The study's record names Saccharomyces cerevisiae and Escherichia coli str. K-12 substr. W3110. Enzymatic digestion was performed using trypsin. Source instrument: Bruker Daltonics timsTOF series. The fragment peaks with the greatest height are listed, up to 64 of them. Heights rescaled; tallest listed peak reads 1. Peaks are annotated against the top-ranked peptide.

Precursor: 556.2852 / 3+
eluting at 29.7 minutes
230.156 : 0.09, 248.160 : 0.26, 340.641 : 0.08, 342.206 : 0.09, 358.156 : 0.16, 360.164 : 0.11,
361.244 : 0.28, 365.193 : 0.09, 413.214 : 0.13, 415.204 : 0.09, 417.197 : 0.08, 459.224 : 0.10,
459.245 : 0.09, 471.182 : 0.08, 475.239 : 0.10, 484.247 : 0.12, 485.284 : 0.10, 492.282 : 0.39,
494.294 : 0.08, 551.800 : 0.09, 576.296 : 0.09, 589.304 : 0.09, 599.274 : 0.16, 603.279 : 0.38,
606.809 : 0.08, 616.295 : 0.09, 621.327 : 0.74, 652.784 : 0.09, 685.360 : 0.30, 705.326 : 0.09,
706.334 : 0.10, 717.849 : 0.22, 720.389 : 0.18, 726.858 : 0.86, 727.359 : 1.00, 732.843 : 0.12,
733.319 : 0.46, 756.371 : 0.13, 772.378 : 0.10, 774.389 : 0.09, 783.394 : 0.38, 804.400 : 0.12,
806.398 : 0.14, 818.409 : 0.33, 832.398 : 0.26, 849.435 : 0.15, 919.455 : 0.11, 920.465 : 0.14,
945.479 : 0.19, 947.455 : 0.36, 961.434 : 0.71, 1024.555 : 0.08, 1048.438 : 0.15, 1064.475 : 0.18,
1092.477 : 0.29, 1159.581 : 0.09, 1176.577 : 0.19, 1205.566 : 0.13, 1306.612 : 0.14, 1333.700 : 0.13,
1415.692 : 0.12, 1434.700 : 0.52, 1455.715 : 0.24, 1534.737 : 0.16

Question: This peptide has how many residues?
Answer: Number of residues: 14.

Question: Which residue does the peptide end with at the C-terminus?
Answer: Lysine (K)

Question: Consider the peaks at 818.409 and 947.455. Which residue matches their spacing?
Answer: Subtraction gives 129.046, which matches the residue mass of glutamate (E) (129.043).

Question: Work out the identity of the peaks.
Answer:
m/z 248.160: y2 +TK
m/z 361.244: y3 +I
m/z 492.282: y4 +M
m/z 621.327: y5 +E
m/z 720.389: y6 +V
m/z 849.435: y7 +E
m/z 726.858: y12^2
m/z 783.394: y13^2 +I
m/z 485.284: b4
m/z 818.409: b7 +FGE
m/z 947.455: b8 +E
m/z 1306.612: b11 +VEM
m/z 832.398: y7-17
m/z 1434.700: y12-18
m/z 717.849: y12-18^2
m/z 774.389: y13-18^2
m/z 919.455: a8
m/z 475.239: int. NRFG
m/z 727.359: y12^2 M+1

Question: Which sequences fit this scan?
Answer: TINRFGEEVEMITK (0.99)

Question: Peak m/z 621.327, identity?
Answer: That's y5 at m/z 621.327, in other words the last 5 residues (EMITK), charge 1+.

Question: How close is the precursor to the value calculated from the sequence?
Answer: Theory gives m/z 556.2871; the error is then -3.5 ppm.

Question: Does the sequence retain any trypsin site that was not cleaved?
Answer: Yes: after R4 (1 in all).

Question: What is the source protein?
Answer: Chorismate synthase (aroC, P63610, Escherichia coli), residues 304 to 317.